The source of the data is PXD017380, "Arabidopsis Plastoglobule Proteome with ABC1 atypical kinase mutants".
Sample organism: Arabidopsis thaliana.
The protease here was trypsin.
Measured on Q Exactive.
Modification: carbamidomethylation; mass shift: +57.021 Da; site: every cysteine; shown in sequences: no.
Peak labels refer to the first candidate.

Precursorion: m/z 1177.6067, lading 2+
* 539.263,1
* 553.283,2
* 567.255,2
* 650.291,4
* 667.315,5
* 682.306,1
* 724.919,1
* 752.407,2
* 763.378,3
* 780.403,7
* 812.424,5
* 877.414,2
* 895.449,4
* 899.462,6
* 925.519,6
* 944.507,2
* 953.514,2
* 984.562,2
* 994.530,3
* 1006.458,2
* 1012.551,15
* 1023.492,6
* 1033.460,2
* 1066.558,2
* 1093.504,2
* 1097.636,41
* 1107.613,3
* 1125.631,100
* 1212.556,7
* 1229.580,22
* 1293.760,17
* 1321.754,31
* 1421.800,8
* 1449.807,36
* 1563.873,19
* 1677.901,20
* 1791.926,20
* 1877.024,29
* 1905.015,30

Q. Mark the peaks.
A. 1033.46: y(9), 1229.58: y(11) +PV, 812.42: b(7), 925.52: b(8) +L, 1012.55: b(9) +S, 1125.63: b(10) +L, 1321.75: b(12) +PV, 1449.81: b(13) +Q, 1563.87: b(14) +N, 1677.90: b(15) +N, 1791.93: b(16) +N, 1905.02: b(17) +I, 1212.56: y(11)-NH3, 994.53: b(9)-H2O, 1107.61: b(10)-H2O, 944.51: b(17)-NH3++, 1097.64: a(10), 1293.76: a(12), 1877.02: a(17), 667.32: internal-PVQNNN

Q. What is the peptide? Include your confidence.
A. LIEGQDRLSLPVQNNNINEST 0.99

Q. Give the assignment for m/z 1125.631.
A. m/z 1125.631 is labelled b(10), which refers to the first 10 residues (LIEGQDRLSL), charge 1+.